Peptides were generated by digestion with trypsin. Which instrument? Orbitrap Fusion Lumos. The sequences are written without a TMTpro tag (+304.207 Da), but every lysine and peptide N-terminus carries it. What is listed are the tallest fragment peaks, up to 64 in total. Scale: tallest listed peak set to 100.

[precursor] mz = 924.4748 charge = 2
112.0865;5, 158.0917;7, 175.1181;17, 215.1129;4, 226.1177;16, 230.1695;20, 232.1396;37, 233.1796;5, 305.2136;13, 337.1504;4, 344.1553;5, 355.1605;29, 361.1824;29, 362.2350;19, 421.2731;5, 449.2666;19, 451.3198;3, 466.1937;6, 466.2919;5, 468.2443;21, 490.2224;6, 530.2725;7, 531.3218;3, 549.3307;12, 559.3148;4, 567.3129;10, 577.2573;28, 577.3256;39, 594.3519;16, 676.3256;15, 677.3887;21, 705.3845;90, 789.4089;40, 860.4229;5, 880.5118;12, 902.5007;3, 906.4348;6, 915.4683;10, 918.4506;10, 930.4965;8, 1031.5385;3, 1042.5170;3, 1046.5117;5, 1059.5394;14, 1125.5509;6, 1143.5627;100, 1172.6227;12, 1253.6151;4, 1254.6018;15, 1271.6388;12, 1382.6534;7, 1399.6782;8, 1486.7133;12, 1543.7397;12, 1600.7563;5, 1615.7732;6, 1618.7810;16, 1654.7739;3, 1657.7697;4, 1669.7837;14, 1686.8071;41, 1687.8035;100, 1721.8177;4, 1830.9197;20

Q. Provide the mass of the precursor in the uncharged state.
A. The expression (m/z − 1.00728) × 2 evaluates to 1846.935 Da.

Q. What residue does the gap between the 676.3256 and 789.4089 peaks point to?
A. gap=113.0833; residue=leucine or isoleucine (L/I); residue mass=113.0841

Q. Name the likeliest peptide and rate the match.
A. GSQQPQELVSEEGR (confidence 0.99)

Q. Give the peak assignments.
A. 175.1181 [y1], 232.1396 [y2], 361.1824 [y3], 490.2224 [y4], 577.2573 [y5], 676.3256 [y6], 789.4089 [y7], 918.4506 [y8], 1046.5117 [y9], 1143.5627 [y10], 1399.6782 [y12], 1486.7133 [y13], 362.2350 [b1], 449.2666 [b2], 577.3256 [b3], 705.3845 [b4], 930.4965 [b6], 1059.5394 [b7], 1172.6227 [b8], 158.0917 [y1-NH3], 215.1129 [y2-NH3], 344.1553 [y3-NH3], 1125.5509 [y10-H2O], 1253.6151 [y11-H2O], 1254.6018 [y11-NH3], 1382.6534 [y12-NH3], 559.3148 [b3-H2O], 1042.5170 [b7-NH3], 421.2731 [a2], 549.3307 [a3], 677.3887 [a4], 902.5007 [a6], 1031.5385 [a7], 915.4683 [precursor-H2O^2], 226.1177 [QP internal], 337.1504 [PQE-H2O internal], 355.1605 [PQE internal], 468.2443 [PQEL internal], 567.3129 [PQELV internal], 112.0865 [imm R-NH3], 305.2136 [cleaved tag]